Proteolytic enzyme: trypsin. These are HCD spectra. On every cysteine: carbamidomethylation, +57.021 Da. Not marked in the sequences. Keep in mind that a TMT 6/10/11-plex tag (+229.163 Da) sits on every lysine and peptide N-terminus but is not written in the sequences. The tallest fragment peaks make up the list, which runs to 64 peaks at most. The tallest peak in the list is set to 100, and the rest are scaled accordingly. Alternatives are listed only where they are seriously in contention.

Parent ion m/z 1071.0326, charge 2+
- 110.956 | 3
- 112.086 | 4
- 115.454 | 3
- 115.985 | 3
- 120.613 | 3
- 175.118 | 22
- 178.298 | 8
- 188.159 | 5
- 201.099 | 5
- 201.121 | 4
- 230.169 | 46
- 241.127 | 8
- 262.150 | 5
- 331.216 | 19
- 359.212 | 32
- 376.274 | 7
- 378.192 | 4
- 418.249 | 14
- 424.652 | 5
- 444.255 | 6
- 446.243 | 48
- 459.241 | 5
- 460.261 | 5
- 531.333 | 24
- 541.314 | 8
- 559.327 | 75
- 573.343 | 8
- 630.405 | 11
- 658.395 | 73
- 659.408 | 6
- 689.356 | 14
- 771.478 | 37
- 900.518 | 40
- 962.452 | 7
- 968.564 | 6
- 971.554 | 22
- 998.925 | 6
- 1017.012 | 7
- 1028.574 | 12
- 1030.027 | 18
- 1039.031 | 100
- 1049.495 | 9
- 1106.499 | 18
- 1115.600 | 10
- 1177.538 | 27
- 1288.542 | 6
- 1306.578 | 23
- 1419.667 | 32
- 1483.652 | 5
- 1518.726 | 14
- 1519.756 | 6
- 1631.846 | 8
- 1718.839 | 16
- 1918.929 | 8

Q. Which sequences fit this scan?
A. ESLVLEAGSGSEGSTSVM(+15.99)R
Match probability: 99%

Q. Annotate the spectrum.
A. 112.086 [imm R-NH3]; 175.118 [y1]; 201.121 [int. SL]; 230.169 [tag ion]; 331.216 [a1]; 359.212 [b1]; 418.249 [a2]; 444.255 [y4-CH4SO]; 446.243 [b2]; 531.333 [a3]; 541.314 [b3-H2O]; 559.327 [b3]; 658.395 [b4]; 689.356 [y7-CH4SO]; 771.478 [b5]; 900.518 [b6]; 962.452 [y10-CH4SO]; 971.554 [b7]; 1028.574 [b8]; 1039.031 [prec-CH4SO++]; 1106.499 [y12-CH4SO]; 1115.600 [b9]; 1177.538 [y13-CH4SO]; 1306.578 [y14-CH4SO]; 1419.667 [y15-CH4SO]; 1483.652 [y15]; 1518.726 [y16-CH4SO]; 1718.839 [y18-CH4SO]